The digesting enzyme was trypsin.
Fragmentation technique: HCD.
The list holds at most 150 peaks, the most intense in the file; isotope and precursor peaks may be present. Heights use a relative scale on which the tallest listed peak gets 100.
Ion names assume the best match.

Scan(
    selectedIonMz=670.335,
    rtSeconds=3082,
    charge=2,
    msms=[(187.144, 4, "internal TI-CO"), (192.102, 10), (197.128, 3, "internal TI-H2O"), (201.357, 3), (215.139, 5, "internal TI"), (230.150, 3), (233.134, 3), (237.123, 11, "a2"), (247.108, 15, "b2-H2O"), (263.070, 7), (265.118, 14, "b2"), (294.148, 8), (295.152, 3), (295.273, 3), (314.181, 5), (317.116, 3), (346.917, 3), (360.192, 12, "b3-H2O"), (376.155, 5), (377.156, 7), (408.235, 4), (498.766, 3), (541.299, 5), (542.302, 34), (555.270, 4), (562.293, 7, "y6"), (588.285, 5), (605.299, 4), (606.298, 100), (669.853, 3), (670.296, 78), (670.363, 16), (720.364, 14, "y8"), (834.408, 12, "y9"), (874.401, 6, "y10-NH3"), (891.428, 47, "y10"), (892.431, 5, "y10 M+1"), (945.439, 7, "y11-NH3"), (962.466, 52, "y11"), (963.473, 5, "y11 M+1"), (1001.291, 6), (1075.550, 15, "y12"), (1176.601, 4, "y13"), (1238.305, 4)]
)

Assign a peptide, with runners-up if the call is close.
YTIAGNGTGTTGAR
Confidence: 99%
Next best: n/a

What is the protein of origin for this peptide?
Oxidoreductase, FAD-binding (CT0565, Q8KEW7), residues 51 to 64.

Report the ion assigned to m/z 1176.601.
At m/z 1176.601 the ion is y13, which denotes the last 13 residues (TIAGNGTGTTGAR), charge 1+.

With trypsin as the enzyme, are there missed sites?
It has none.